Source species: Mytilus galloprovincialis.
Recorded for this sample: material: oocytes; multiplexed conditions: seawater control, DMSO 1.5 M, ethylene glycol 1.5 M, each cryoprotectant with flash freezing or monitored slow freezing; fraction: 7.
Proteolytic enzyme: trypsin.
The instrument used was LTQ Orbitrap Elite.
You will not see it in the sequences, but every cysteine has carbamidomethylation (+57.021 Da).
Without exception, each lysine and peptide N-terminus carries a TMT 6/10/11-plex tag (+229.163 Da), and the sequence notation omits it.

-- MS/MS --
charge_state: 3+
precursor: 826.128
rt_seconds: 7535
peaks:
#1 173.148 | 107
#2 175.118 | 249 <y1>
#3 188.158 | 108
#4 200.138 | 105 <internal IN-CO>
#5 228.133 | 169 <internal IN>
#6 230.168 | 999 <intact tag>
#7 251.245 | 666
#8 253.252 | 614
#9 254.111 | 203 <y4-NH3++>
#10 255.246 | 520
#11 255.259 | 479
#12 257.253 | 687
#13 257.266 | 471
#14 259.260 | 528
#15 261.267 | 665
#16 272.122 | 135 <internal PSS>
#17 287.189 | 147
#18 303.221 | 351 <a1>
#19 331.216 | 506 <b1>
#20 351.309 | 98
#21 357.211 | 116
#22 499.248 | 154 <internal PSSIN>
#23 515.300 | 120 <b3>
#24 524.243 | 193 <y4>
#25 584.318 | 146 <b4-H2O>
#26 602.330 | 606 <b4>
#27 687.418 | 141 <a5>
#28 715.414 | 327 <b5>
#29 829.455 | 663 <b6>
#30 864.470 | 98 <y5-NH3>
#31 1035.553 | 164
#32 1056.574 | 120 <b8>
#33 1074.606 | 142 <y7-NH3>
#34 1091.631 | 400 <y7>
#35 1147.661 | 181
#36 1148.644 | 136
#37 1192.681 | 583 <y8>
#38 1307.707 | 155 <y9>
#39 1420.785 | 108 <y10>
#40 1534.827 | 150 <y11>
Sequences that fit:
* TPSSININLDTPIKGYER (0.99)
Monoisotopic mass: 2475.3739 Da
Cleavages seen: 12 of 17
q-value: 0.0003
Order taken from the database: P2-S3, P12-K14, G15-E17